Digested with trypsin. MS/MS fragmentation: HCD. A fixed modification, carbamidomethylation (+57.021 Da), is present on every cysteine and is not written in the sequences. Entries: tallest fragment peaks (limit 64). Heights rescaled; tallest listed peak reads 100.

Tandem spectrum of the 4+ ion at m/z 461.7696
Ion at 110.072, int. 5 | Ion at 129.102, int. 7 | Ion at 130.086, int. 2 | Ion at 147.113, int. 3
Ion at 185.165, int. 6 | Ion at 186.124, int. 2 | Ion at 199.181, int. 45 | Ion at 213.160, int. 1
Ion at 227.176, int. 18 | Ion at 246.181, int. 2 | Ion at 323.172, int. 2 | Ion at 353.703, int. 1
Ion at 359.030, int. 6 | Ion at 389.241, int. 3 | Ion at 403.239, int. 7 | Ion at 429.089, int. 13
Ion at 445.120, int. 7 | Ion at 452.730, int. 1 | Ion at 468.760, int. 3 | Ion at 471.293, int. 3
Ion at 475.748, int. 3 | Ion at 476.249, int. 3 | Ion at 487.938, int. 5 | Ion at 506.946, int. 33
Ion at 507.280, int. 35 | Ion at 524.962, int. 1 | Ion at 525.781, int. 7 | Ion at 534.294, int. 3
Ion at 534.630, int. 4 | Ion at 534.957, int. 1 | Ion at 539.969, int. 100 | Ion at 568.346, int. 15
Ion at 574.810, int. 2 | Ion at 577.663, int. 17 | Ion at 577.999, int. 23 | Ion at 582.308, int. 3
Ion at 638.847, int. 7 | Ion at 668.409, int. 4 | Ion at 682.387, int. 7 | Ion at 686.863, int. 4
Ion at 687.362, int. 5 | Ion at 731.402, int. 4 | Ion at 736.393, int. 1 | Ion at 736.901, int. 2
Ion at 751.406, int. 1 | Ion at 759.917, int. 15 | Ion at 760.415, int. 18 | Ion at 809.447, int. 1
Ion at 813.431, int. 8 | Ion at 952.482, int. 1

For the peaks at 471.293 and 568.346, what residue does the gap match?
It works out to 97.053, which fits proline (P) (residue mass 97.053).

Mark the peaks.
147.113 -> y1 | 246.181 -> y2 | 471.293 -> y4 | 568.346 -> y5 | 682.387 -> y6 | 813.431 -> y7 | 475.748 -> y8++ | 582.308 -> y10++ | 638.847 -> y11++ | 731.402 -> y13++ | 487.938 -> y13+++ | 759.917 -> y14++ | 506.946 -> y14+++ | 809.447 -> y15++ | 539.969 -> y15+++ | 577.663 -> y16+++ | 227.176 -> b2 | 129.102 -> y1-H2O | 130.086 -> y1-NH3 | 751.406 -> y14-NH3++ | 199.181 -> a2 | 185.165 -> int(LV-CO) | 186.124 -> int(GK) | 213.160 -> int(LV) | 323.172 -> int(PPQ) | 110.072 -> imm(H) | 507.280 -> y14+++ isotope | 577.999 -> y16+++ isotope | 760.415 -> y14++ isotope

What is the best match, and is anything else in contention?
LLVGGKLNVHMNPPQVK (confident)

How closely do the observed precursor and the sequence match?
The theoretical value, m/z 461.7698, yields a relative error of -0.5 ppm.

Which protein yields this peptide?
Signal transducer and activator of transcription 5A (STAT5A, P42229), residues 354 to 370 (not unique: other genes encoding it, 1).

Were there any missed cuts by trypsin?
No cut occurred after K6, so the count is 1.